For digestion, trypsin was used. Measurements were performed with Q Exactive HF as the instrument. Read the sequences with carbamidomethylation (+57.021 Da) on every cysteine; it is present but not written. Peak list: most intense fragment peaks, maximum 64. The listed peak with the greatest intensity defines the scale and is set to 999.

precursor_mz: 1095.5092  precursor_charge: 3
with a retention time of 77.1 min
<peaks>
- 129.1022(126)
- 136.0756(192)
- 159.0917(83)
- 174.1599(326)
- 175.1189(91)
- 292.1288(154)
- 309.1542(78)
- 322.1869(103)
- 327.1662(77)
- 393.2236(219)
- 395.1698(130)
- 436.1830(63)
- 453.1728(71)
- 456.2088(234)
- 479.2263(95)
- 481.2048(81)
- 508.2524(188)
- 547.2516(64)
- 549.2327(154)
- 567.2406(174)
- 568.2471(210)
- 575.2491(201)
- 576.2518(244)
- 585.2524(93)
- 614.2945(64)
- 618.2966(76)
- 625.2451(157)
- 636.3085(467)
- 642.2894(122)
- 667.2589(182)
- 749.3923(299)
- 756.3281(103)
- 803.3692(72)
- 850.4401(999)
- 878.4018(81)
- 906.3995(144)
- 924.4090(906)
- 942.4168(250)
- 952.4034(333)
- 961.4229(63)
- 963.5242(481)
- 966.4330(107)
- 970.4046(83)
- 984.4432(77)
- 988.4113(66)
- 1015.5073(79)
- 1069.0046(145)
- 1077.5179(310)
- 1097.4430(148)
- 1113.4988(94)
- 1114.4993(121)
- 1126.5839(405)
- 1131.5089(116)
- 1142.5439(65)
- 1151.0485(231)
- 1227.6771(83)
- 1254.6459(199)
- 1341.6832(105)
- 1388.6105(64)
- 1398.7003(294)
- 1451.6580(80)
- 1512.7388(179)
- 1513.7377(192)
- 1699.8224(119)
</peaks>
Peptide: GSYQGQSIYFPTQEWNGSQYITIQDAFR - very strong, 99%
Modified residues: none; Mass error: -4.7 ppm; Bond coverage: 16 of 27; Precursor neutral mass: 3283.506 Da
Marked peaks:
* 175.1189 = y1
* 322.1869 = y2
* 393.2236 = y3
* 508.2524 = y4
* 636.3085 = y5
* 749.3923 = y6
* 850.4401 = y7
* 963.5242 = y8
* 1126.5839 = y9
* 1254.6459 = y10
* 1341.6832 = y11
* 1398.7003 = y12
* 1512.7388 = y13
* 1077.5179 = y18++
* 1151.0485 = y19++
* 436.1830 = b4
* 984.4432 = b9
* 1131.5089 = b10
* 618.2966 = y5-H2O
* 1069.0046 = y18-NH3++
* 1142.5439 = y19-NH3++
* 803.3692 = b8-H2O
* 966.4330 = b9-H2O
* 1113.4988 = b10-H2O
* 292.1288 = internal-YQ
* 309.1542 = internal-PTQ-H2O
* 327.1662 = internal-PTQ
* 456.2088 = internal-PTQE
* 642.2894 = internal-PTQEW
* 756.3281 = internal-PTQEWN
* 136.0756 = Y immonium
* 159.0917 = W immonium
* 1114.4993 = b10-H2O M+1
* 1513.7377 = y13 M+1